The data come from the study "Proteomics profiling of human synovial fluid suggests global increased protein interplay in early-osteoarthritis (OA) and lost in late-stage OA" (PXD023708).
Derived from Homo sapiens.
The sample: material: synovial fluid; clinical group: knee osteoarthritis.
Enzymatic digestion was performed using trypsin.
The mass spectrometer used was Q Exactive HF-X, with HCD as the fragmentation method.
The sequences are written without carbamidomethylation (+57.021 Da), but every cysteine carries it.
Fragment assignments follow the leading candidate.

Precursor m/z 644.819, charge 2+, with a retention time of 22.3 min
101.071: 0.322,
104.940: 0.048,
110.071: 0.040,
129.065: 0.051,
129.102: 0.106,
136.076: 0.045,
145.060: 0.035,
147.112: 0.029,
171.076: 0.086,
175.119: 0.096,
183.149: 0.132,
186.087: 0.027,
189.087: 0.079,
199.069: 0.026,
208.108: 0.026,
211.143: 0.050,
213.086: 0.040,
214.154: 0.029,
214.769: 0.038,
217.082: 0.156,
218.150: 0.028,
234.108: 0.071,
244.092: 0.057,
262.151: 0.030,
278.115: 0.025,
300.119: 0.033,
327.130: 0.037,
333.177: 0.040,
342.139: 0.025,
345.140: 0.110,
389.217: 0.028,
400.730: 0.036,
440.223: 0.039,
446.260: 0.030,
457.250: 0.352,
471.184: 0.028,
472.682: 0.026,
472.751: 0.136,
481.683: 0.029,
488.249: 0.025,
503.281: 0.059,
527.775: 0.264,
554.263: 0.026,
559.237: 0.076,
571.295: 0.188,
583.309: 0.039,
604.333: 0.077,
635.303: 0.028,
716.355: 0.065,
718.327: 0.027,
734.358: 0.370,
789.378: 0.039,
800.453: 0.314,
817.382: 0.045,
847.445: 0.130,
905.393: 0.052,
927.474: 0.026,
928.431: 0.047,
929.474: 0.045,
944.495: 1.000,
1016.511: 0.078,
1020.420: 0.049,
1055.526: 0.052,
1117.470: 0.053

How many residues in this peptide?
It contains 11 residues.

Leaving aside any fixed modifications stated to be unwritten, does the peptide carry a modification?
No modifications to list.

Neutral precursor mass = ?
M = (m/z − 1.00728) × 2 = 1287.623 Da.

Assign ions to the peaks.
y1 +R at 175.12, y4 +PGQ at 457.25, y5 +N at 571.30, y6 +Y at 734.36, y7 +I at 847.45, y8 +P at 944.50, y8++ at 472.75, b2 +TD at 217.08, b3 +Q at 345.14, y4-NH3 at 440.22, y5-NH3 at 554.26, y8-NH3 at 927.47, y9-NH3 at 1055.53, b2-H2O at 199.07, b3-H2O at 327.13, a2 at 189.09, internal PI-CO at 183.15, internal GQ at 186.09, internal PI at 211.14, internal DQ at 244.09, internal YN at 278.12, internal PIYN at 488.25, immonium Q at 101.07, immonium Y at 136.08

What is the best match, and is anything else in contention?
TDQPIYNPGQR (very strong, 99%)

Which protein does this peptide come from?
Complement C4-A (C4A, P0C0L4), residues 145 to 155 (shared; other genes: 1).

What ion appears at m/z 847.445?
Peak m/z 847.445 -> y7: the last 7 residues (IYNPGQR), charge 1+.